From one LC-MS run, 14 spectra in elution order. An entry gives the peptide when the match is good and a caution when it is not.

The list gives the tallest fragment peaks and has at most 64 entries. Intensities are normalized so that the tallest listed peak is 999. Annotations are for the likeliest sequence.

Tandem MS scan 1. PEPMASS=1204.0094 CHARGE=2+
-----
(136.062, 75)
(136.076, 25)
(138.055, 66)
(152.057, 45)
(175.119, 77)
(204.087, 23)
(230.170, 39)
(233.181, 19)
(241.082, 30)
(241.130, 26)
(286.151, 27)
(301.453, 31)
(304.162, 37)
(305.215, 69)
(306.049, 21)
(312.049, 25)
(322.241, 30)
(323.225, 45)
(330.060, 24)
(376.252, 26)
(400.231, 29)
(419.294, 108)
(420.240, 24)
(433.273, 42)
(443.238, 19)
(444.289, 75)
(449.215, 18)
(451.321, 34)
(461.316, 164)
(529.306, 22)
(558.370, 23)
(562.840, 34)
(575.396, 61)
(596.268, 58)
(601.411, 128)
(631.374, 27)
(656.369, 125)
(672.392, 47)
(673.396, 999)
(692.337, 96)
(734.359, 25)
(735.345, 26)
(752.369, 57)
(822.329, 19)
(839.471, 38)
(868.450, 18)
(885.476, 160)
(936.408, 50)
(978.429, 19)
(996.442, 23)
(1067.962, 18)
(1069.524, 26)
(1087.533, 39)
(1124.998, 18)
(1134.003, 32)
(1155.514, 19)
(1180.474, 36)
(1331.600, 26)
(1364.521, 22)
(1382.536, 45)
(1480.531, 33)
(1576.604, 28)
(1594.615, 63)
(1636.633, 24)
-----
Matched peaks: 175.119 y1, 304.162 y2, 752.369 y5, 996.442 y7, 461.316 b1, 558.370 b2, 673.396 b3, 885.476 b5, 286.151 y2-18, 443.238 y3-17, 734.359 y5-18, 735.345 y5-17, 978.429 y7-18, 1636.633 y13-98, 656.369 b3-17, 868.450 b5-17, 1069.524 b7-98, 1067.962 b15-98^2, 449.215 internal YER, 136.076 imm. Y, 305.215 whole tag
Putative peptide: (+304.21)-RPDPDS(+79.97)DEDEDYERER (99%)
Modified residues: a TMTpro tag on the N-terminus and phosphorylation on S6; Precursor error: +4.5 ppm; Organism: Mus musculus

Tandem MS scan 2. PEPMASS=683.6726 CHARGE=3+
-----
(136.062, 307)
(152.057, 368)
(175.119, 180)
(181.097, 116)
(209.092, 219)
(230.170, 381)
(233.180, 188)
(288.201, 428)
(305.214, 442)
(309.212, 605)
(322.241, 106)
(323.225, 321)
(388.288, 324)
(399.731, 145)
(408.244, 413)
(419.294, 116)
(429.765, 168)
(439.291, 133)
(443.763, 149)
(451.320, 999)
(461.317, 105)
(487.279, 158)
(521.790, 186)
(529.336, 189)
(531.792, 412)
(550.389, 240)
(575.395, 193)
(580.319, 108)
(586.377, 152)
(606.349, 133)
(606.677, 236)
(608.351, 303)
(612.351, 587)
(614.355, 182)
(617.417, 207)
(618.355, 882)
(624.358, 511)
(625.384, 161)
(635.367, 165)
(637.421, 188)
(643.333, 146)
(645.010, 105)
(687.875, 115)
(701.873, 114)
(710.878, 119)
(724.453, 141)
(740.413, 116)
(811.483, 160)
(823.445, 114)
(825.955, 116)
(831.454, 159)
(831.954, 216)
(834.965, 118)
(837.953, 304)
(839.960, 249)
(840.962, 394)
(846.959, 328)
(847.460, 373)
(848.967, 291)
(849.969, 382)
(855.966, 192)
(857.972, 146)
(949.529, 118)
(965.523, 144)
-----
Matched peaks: 451.320 y1, 550.389 y2, 637.421 y3, 724.453 y4, 811.483 y5, 461.317 b1, 617.417 b2, 309.212 b2^2, 408.244 b4-98^2, 443.763 b5-98^2, 487.279 b6-98^2, 305.214 whole tag
Putative peptide: (+304.21)-RRES(+79.97)ASS(+79.97)SSSVK(+304.21) (70%); else (+304.21)-RRES(+79.97)ASSS(+79.97)SSVK(+304.21) (20%)
Organism: Mus musculus

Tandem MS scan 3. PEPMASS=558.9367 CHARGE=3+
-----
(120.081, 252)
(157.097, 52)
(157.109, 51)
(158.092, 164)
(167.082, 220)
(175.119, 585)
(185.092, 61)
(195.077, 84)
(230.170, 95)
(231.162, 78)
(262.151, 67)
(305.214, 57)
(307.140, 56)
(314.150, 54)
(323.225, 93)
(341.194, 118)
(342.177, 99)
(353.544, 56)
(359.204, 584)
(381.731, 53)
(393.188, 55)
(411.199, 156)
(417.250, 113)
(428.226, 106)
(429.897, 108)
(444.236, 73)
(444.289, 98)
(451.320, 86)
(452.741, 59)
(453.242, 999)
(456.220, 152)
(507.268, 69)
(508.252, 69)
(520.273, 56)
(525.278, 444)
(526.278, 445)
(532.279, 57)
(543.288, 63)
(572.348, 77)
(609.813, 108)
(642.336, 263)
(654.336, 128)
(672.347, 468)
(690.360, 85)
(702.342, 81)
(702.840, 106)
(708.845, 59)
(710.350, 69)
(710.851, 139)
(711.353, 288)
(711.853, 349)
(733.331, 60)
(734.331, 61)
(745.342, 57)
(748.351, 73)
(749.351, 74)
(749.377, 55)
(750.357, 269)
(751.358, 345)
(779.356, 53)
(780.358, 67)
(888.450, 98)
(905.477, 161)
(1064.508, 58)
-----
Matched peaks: 175.119 y1, 262.151 y2, 359.204 y3, 231.162 b1^2, 905.477 b5, 453.242 b5^2, 157.109 y1-18, 158.092 y1-17, 341.194 y3-18, 342.177 y3-17, 428.226 y4-98, 525.278 y5-98, 672.347 y6-98, 572.348 b2-17, 888.450 b5-17, 444.236 b5-18^2, 609.813 b8-98^2, 526.278 parent-98^3, 157.097 internal PS-28, 167.082 internal PS-18, 185.092 internal PS, 120.081 imm. F, 305.214 whole tag
Putative peptide: (+304.21)-RQNSDFPS(+79.97)PSR (99%)
Modified residues: a TMTpro tag on the N-terminus and phosphorylation on S8; Precursor error: +2.1 ppm; Organism: Mus musculus

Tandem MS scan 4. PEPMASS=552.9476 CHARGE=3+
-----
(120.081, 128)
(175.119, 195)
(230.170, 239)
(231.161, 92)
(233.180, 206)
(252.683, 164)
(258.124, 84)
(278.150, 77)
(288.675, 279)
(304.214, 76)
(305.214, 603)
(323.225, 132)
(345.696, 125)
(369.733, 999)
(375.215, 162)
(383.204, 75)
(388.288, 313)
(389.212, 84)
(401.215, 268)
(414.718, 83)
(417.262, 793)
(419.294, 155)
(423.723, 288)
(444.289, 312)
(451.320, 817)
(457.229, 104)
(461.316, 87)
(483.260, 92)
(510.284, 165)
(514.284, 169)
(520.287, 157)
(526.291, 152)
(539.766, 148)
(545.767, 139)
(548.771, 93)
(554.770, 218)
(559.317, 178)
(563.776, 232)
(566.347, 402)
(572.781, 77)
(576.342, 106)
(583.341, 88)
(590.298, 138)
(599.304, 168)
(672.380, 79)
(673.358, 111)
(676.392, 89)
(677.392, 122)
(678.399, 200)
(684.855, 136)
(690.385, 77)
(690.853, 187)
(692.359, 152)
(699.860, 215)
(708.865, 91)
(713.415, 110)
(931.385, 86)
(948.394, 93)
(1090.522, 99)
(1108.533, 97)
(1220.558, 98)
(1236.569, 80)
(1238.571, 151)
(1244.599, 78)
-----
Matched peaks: 451.320 y1, 566.347 y2, 713.415 y3, 461.316 b1, 231.161 b1^2, 576.342 b2, 288.675 b2^2, 690.385 b3, 345.696 b3^2, 389.212 b4^2, 559.317 b2-17, 672.380 b3-18, 673.358 b3-17, 423.723 b5-98^2, 1108.533 b7-98, 554.770 b7-98^2, 520.287 parent-98^3, 120.081 imm. F, 305.214 whole tag
Putative peptide: (+304.21)-RDNSS(+79.97)FDK(+304.21) (95%)
Modified residues: a TMTpro tag on the N-terminus, phosphorylation on S5 and a TMTpro tag on K8; Precursor error: +2.7 ppm; Organism: Mus musculus

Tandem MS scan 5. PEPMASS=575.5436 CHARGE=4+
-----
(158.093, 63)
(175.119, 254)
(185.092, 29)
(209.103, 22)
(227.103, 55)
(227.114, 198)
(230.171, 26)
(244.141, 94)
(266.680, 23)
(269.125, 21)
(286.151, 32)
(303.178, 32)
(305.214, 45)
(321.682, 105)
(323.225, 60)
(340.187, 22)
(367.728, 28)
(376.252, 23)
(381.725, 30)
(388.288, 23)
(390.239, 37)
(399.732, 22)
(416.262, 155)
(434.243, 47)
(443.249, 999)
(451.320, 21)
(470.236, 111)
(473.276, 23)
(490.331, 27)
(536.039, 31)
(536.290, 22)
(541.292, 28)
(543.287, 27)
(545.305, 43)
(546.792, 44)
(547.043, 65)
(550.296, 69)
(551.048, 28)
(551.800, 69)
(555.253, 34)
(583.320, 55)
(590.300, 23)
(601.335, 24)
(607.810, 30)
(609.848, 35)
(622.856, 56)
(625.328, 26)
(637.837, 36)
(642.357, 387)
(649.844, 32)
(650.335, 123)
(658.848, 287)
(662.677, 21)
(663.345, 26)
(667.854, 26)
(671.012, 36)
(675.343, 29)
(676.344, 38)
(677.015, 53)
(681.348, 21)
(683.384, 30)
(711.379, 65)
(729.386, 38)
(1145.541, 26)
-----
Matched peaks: 175.119 y1, 303.178 y2, 416.262 y3, 545.305 y4, 642.357 y5, 321.682 y5^2, 399.732 y6^2, 443.249 y7^2, 550.296 y9^2, 607.810 y10^2, 376.252 b1, 266.680 b2^2, 381.725 b4^2, 158.093 y1-17, 286.151 y2-17, 625.328 y5-17, 434.243 y7-18^2, 541.292 y9-18^2, 551.800 b7-98^2, 601.335 b8-98^2, 658.848 b9-98^2, 551.048 parent-98^4, 227.103 internal PE, 244.141 internal SR, 340.187 internal PEI, 470.236 internal SRPE, 305.214 whole tag
Putative peptide: (+304.21)-ARTES(+79.97)RDVDSRPEIQR (80%); else (+304.21)-ART(+79.97)ESRDVDSRPEIQR (20%)
Organism: Mus musculus

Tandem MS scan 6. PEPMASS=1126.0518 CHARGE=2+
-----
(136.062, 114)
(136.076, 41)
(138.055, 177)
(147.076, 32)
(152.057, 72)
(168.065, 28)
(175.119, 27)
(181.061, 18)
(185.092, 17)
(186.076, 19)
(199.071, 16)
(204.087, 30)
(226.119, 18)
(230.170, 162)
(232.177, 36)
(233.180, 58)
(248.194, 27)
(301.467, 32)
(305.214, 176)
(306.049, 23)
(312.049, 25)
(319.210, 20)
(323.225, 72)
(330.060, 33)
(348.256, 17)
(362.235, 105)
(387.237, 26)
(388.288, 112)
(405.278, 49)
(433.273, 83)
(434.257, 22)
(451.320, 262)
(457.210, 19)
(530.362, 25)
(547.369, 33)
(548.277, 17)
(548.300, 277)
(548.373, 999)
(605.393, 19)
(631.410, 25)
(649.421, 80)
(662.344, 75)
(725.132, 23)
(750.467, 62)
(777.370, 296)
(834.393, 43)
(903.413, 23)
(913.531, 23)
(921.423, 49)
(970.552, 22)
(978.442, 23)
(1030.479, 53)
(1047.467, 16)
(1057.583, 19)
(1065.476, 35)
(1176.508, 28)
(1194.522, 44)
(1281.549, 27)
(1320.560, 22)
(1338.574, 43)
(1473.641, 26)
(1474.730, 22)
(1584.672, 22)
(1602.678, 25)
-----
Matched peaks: 451.320 y1, 548.373 y2, 649.421 y3, 750.467 y4, 913.531 y5, 970.552 y6, 1057.583 y7, 1474.730 y12, 362.235 b1, 433.273 b2, 548.300 b3, 662.344 b4, 777.370 b5, 834.393 b6, 921.423 b7, 978.442 b8, 1065.476 b9, 1194.522 b10, 1281.549 b11, 1338.574 b12, 1602.678 b14, 530.362 y2-18, 631.410 y3-18, 903.413 b7-18, 1047.467 b9-18, 1176.508 b10-18, 1320.560 b12-18, 1584.672 b14-18, 405.278 a2, 136.076 imm. Y, 305.214 whole tag
Putative peptide: (+304.21)-GADNDGSGSESGYTTPK(+304.21) (99%)
Modified residues: a TMTpro tag on the N-terminus and a TMTpro tag on K17; Precursor error: -0.3 ppm; Organism: Mus musculus

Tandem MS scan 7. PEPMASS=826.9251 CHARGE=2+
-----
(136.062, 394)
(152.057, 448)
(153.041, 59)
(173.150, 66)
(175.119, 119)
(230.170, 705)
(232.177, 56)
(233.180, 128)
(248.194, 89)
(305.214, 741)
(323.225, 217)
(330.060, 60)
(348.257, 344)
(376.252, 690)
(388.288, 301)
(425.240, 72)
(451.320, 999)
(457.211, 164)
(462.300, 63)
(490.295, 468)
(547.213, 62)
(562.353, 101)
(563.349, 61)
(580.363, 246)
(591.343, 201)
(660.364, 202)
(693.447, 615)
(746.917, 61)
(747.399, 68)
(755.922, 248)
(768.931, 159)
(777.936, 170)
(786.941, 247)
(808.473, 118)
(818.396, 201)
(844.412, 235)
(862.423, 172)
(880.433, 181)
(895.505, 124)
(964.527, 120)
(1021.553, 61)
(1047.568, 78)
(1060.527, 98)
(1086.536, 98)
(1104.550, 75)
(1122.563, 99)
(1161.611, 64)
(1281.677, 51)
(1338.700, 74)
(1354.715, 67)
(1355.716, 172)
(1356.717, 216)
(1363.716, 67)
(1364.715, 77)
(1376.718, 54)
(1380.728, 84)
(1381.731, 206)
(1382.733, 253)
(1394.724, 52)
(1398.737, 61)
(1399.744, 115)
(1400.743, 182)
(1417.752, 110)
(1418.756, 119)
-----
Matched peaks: 451.320 y1, 580.363 y2, 693.447 y3, 808.473 y4, 895.505 y5, 376.252 b1, 490.295 b2, 591.343 b3, 562.353 y2-18, 964.527 y6-98, 660.364 b4-98, 747.399 b5-98, 862.423 b6-98, 1104.550 b8-98, 348.257 a1, 462.300 a2, 563.349 a3, 777.936 parent-98^2, 305.214 whole tag
Putative peptide: (+304.21)-ANTS(+79.97)SDLEK(+304.21) (95%)
Modified residues: a TMTpro tag on the N-terminus, phosphorylation on S4 and a TMTpro tag on K9; Precursor error: +2.5 ppm; Organism: Mus musculus

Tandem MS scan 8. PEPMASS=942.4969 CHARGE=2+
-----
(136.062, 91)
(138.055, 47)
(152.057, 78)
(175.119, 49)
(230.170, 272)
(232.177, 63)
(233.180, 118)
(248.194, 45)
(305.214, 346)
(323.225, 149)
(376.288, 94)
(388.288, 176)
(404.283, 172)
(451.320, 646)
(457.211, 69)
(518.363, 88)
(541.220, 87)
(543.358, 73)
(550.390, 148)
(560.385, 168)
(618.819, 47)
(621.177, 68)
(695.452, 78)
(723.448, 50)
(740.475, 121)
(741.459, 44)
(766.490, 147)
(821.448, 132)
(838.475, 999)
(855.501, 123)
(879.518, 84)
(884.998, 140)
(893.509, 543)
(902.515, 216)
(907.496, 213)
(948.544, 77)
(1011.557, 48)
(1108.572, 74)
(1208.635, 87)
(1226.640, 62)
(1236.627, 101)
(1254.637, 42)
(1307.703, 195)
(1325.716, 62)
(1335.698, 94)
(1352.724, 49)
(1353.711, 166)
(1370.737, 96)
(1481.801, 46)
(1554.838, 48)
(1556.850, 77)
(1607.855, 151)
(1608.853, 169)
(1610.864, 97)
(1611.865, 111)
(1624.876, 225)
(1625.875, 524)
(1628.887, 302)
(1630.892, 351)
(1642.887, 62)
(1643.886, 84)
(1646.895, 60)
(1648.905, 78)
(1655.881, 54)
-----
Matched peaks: 451.320 y1, 550.390 y2, 879.518 y5, 404.283 b1, 560.385 b2, 723.448 b3, 838.475 b4, 948.544 y6-98, 1226.640 y8-98, 543.358 b2-17, 821.448 b4-17, 907.496 b5-98, 1108.572 b7-98, 1236.627 b8-98, 618.819 b8-98^2, 1335.698 b9-98, 376.288 a1, 695.452 a3, 893.509 parent-98^2, 305.214 whole tag
Putative peptide: (+304.21)-VRYDS(+79.97)SNQVK(+304.21) (95%)
Modified residues: a TMTpro tag on the N-terminus, phosphorylation on S5 and a TMTpro tag on K10; Precursor error: -0.4 ppm; Organism: Mus musculus

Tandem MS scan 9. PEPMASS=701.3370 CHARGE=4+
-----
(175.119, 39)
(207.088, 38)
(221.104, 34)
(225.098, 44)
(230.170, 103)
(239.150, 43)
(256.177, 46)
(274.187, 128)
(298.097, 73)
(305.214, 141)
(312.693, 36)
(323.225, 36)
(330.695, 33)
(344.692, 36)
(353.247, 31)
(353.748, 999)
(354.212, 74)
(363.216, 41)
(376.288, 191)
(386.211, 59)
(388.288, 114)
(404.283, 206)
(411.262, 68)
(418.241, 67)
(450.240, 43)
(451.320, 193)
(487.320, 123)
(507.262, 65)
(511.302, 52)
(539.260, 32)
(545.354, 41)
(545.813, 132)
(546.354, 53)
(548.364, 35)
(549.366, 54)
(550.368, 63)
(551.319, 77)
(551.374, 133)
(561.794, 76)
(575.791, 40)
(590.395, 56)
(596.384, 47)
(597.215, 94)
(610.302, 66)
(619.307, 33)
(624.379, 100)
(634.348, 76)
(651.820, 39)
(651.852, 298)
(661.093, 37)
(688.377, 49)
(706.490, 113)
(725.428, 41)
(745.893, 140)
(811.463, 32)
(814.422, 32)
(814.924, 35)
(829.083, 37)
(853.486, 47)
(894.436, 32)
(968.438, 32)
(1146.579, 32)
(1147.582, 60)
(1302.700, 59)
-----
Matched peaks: 451.320 y1, 706.490 y3, 353.748 y3^2, 411.262 y4^2, 511.302 y6^2, 404.283 b1, 551.319 b2, 688.377 b3, 344.692 b3^2, 539.260 b6^2, 590.395 y2-17, 545.813 y7-98^2, 1302.700 y9-98, 651.852 y9-98^2, 745.893 y11-98^2, 814.422 y12-98^2, 894.436 y13-98^2, 487.320 b2-64, 624.379 b3-64, 725.428 b4-64, 386.211 b4-18^2, 853.486 b5-64, 450.240 b5-18^2, 376.288 a1, 207.088 internal HS-18, 225.098 internal HS, 256.177 internal VR, 298.097 internal C(+57.02)H, 305.214 whole tag, 814.924 y12-98^2+i
Putative peptide: (+304.21)-VM(+15.99)HTQC(+57.02)HSTPDS(+79.97)AEDVRK(+304.21) (98%)
Modified residues: a TMTpro tag on the N-terminus, oxidation on M2, carbamidomethylation on C6, phosphorylation on S12 and a TMTpro tag on K18; Precursor error: +2.3 ppm; Organism: Mus musculus

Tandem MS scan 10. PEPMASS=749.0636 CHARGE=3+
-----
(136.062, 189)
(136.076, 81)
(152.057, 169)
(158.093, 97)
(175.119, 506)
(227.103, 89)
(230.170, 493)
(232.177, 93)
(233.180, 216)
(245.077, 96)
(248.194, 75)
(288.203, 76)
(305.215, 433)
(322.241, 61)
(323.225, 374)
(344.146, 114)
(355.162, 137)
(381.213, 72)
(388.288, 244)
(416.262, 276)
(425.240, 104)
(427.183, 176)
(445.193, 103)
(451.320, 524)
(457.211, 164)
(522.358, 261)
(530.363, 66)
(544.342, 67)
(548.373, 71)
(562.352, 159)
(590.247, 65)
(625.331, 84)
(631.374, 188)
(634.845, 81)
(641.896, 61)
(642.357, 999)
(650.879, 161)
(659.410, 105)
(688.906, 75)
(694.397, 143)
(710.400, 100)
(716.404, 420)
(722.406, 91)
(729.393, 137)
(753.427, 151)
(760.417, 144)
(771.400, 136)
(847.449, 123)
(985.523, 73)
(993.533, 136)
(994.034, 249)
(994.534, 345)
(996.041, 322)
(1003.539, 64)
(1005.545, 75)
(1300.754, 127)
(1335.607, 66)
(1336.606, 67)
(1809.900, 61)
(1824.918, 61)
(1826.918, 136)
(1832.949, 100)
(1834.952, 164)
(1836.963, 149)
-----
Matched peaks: 175.119 y1, 288.203 y2, 416.262 y3, 642.357 y5, 771.400 y6, 1300.754 y8, 650.879 y8^2, 694.397 y9^2, 562.352 b2, 158.093 y1-17, 625.331 y5-17, 544.342 b2-18, 631.374 b3-98, 760.417 b4-98, 847.449 b5-98, 688.906 b7-98^2, 753.427 b8-98^2, 716.404 parent-98^3, 355.162 internal PEQ, 305.215 whole tag
Putative peptide: (+42.01)-SK(+304.21)S(+79.97)ESPK(+304.21)EPEQLR (90%); else (+42.01)-S(+79.97)K(+304.21)SESPK(+304.21)EPEQLR (5%)
Modified residues: acetylation on the N-terminus, a TMTpro tag on K2, phosphorylation on S3 and a TMTpro tag on K7; Precursor error: +1.8 ppm; Organism: Mus musculus

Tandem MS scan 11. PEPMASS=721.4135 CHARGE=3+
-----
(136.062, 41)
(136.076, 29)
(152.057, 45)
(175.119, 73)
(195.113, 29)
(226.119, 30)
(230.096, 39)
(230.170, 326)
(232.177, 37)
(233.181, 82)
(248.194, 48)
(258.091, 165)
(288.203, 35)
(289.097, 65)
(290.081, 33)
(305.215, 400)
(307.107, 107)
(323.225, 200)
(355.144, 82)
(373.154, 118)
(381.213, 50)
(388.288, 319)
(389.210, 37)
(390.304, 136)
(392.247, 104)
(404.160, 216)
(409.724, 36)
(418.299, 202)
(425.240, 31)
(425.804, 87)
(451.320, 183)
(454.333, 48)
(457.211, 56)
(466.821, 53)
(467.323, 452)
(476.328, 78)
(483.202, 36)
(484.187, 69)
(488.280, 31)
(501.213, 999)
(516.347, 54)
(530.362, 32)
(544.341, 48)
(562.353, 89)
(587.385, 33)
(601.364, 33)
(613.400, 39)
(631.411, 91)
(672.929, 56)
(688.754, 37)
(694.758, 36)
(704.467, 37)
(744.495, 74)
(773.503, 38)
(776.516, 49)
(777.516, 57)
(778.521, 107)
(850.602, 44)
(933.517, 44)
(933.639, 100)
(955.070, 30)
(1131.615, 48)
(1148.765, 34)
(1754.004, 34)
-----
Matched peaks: 307.107 y2, 404.160 y3, 501.213 y4, 933.517 y5, 1131.615 y7, 418.299 b1, 850.602 b2, 425.804 b2^2, 289.097 y2-18, 290.081 y2-17, 483.202 y4-18, 484.187 y4-17, 933.639 b3-98, 467.323 b3-98^2, 390.304 a1, 688.754 parent-98^3, 355.144 internal PPC(+57.02), 613.400 internal PTK(+304.21)-18, 631.411 internal PTK(+304.21), 305.215 whole tag
Putative peptide: (+304.21)-LK(+304.21)T(+79.97)PTK(+304.21)PPC(+57.02)Q (99%)
Modified residues: a TMTpro tag on the N-terminus, a TMTpro tag on K2, phosphorylation on T3, a TMTpro tag on K6 and carbamidomethylation on C9; Precursor error: +1.6 ppm; Organism: Mus musculus

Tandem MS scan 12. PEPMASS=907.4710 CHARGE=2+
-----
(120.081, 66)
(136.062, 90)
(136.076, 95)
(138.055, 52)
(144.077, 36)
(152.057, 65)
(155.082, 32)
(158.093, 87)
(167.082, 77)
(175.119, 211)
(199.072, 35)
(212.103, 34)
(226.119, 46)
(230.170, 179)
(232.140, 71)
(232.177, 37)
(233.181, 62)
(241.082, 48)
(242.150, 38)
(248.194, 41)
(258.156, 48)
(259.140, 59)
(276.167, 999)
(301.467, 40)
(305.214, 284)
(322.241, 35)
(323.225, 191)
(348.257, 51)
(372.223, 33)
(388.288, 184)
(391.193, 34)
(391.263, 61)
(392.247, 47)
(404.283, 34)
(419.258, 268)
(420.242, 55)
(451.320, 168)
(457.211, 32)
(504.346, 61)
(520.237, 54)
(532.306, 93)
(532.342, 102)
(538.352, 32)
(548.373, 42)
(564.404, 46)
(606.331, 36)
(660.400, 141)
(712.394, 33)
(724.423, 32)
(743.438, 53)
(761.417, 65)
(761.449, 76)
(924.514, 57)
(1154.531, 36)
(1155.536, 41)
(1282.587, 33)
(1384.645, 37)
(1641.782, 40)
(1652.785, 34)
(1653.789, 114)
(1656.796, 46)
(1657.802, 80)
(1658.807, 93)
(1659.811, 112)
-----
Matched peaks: 175.119 y1, 276.167 y2, 391.193 y3, 520.237 y4, 1154.531 y9, 1282.587 y10, 419.258 b1, 532.342 b2, 660.400 b3, 761.449 b4, 924.514 b5, 158.093 y1-17, 258.156 y2-18, 259.140 y2-17, 743.438 b4-18, 391.263 a1, 504.346 a2, 242.150 internal LQ, 136.076 imm. Y, 305.214 whole tag, 1155.536 y9+i
Putative peptide: (+304.21)-NLQTYLQEEDTR (99%)
Modified residues: a TMTpro tag on the N-terminus; Precursor error: +5.3 ppm; Organism: Mus musculus

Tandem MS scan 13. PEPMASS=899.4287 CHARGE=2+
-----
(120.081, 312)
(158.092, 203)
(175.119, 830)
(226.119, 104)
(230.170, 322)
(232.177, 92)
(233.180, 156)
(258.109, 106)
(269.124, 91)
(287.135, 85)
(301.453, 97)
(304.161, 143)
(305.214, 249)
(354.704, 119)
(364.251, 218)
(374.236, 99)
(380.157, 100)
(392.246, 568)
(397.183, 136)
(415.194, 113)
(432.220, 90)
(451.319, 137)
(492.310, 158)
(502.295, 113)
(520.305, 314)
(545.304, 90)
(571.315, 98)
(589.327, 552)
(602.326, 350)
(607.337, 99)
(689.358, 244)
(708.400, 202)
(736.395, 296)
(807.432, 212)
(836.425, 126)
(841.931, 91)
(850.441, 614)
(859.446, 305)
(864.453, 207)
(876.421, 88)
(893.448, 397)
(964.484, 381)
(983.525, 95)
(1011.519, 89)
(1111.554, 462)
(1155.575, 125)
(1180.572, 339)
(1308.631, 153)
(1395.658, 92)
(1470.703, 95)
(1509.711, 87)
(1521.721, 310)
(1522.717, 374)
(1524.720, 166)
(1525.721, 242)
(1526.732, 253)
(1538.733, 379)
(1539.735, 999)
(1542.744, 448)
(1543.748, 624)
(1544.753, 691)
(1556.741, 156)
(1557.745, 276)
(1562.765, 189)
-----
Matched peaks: 175.119 y1, 304.161 y2, 432.220 y3, 545.304 y4, 602.326 y5, 689.358 y6, 836.425 y7, 893.448 y8, 964.484 y9, 1111.554 y10, 392.246 b1, 520.305 b2, 158.092 y1-17, 287.135 y2-17, 415.194 y3-17, 876.421 y8-17, 1180.572 y11-98, 1308.631 y12-98, 502.295 b2-18, 589.327 b3-98, 736.395 b4-98, 807.432 b5-98, 864.453 b6-98, 1011.519 b7-98, 1155.575 b9-98, 364.251 a1, 492.310 a2, 850.441 parent-98^2, 258.109 internal QE, 120.081 imm. F, 305.214 whole tag
Putative peptide: (+304.21)-SQS(+79.97)FAGFSGLQER (99%)
Modified residues: a TMTpro tag on the N-terminus and phosphorylation on S3; Precursor error: +0.5 ppm; Organism: Mus musculus

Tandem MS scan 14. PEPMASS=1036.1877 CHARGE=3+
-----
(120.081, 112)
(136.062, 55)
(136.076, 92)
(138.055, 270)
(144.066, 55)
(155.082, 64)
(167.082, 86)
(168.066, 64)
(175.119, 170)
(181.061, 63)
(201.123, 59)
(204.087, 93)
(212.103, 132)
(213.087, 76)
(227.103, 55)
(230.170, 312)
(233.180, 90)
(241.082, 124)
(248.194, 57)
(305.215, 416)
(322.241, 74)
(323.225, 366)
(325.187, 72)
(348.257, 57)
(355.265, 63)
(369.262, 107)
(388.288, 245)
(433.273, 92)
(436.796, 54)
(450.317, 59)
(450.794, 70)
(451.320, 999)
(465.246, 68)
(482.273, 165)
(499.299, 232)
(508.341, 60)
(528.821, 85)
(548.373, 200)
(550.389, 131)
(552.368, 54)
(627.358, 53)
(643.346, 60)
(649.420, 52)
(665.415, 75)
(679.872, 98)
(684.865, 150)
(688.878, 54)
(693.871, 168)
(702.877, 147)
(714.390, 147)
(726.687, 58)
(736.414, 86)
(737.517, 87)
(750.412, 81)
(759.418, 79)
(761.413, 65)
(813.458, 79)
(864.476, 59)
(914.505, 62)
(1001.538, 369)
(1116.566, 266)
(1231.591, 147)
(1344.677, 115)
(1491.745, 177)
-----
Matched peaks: 175.119 y1, 499.299 y4, 627.358 y5, 714.390 y6, 813.458 y7, 914.505 y8, 1001.538 y9, 1116.566 y10, 1231.591 y11, 1344.677 y12, 1491.745 y13, 737.517 b1, 369.262 b1^2, 450.794 b2^2, 482.273 y4-17, 528.821 b4-98^2, 702.877 b7-98^2, 759.418 b8-98^2, 325.187 internal PNL, 120.081 imm. F, 136.076 imm. Y, 305.215 whole tag
Putative peptide: (+304.21)-K(+304.21)YSS(+79.97)C(+57.02)STIFLDDSTVSQPNLR (50%); else (+304.21)-K(+304.21)YS(+79.97)SC(+57.02)STIFLDDSTVSQPNLR (45%)
Organism: Mus musculus

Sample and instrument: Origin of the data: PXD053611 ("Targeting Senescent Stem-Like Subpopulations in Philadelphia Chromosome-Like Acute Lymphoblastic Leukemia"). Taxon: Mus musculus. The study looks for mechanisms of therapeutic escape in CRLF2-rearranged Ph-like acute lymphoblastic leukemia patient-derived xenografts treated in vivo with the JAK inhibitor ruxolitinib. Leukemia cells harvested at five treatment timepoints from two xenograft models were combined in one TMT16 phosphoproteomics pool. The pool was fractionated, and each run is one fraction. The peptides come from proteins digested with trypsin. Peptides were fragmented with HCD and the spectra were recorded on Q Exactive HF.